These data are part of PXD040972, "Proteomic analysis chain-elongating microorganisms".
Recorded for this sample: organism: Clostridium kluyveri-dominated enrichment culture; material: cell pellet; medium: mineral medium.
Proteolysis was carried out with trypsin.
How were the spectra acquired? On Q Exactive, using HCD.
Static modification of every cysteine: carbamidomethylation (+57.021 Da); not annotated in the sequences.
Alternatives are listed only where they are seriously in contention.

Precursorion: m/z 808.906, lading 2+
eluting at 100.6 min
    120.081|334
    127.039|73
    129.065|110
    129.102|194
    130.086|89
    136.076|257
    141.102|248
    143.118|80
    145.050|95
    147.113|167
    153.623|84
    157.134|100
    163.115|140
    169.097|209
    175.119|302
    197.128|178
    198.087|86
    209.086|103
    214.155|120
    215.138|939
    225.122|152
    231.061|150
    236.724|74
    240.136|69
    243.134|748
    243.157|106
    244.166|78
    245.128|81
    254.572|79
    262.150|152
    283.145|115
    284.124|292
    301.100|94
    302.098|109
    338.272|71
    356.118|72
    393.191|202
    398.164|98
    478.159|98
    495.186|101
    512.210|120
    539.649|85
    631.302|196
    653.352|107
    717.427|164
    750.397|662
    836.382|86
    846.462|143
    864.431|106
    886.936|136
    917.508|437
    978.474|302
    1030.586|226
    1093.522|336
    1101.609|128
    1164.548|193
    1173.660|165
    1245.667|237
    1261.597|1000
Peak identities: [(175.119, "y_1 +R"), (262.150, "y_2 +S"), (393.191, "y_3 +M"), (750.397, "y_6 +PFL"), (864.431, "y_7 +N"), (978.474, "y_8 +N"), (1164.548, "y_10 +AD"), (1261.597, "y_11 +P"), (631.302, "y_11²⁺"), (243.134, "b_2 +EL"), (245.128, "y_2-NH3"), (225.122, "b_2-H2O"), (215.138, "a_2"), (141.102, "internal PA-CO"), (169.097, "internal PA"), (284.124, "internal PAD"), (398.164, "internal PADN"), (512.210, "internal PADNN"), (120.081, "Imm-F")]
Candidate peptides:
  ELLPADNNPFLMSR: 99%
Molecular formula: C71H113N19O22S; Calculated mass: 1615.8028 Da; Intensity explained: 54%; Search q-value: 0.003; Measured neutral mass: 1615.797 Da; Specificity: one end was not made by the enzyme